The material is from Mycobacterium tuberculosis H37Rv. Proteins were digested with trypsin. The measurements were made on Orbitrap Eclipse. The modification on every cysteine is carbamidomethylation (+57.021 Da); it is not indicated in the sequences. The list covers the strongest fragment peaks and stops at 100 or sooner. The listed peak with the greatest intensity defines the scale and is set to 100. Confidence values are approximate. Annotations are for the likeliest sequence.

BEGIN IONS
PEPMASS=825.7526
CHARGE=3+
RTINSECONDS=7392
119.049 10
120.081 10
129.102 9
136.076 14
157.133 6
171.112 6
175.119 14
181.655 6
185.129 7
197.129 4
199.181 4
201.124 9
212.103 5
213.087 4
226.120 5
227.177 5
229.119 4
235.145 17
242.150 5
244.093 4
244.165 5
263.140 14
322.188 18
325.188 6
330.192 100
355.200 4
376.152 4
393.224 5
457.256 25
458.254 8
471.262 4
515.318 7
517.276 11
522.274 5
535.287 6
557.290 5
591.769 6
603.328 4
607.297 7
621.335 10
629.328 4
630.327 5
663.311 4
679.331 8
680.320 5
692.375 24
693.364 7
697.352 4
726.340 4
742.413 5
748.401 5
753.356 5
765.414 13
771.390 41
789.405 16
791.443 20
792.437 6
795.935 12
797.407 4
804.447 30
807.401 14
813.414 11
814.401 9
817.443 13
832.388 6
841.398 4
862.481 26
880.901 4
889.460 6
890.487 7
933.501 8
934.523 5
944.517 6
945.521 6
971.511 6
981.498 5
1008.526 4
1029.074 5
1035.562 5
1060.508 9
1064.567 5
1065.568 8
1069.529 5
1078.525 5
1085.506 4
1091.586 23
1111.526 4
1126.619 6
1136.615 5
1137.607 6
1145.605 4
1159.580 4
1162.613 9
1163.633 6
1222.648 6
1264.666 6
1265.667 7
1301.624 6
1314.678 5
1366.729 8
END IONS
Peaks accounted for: y8+ at 862.481, y6+ at 692.375, y11+ at 1091.586, y7+ at 791.443, a2+ at 235.145, imm(Y) at 136.076, b2+ at 263.140, y1+ at 175.119, y5+ at 621.335, imm(F) at 120.081, y12+ at 1162.613, y9-H2O++ at 458.254, y3+ at 393.224, int. GIA at 242.150, y4+ at 522.274, y5-H2O+ at 603.328, y12-NH3+ at 1145.605
Candidates: {"VYITDDYTATGIAGTAAVAVEFAR": "90%"}
Formula: C111H171N27O37; Monoisotopic mass: 2474.2329 Da; Precursor error: +1.2 ppm; Matched intensity: 23%; From protein: Proteasome subunit beta (prcB, P9WHT9); Location: 91-114; Observed mass: 2474.236 Da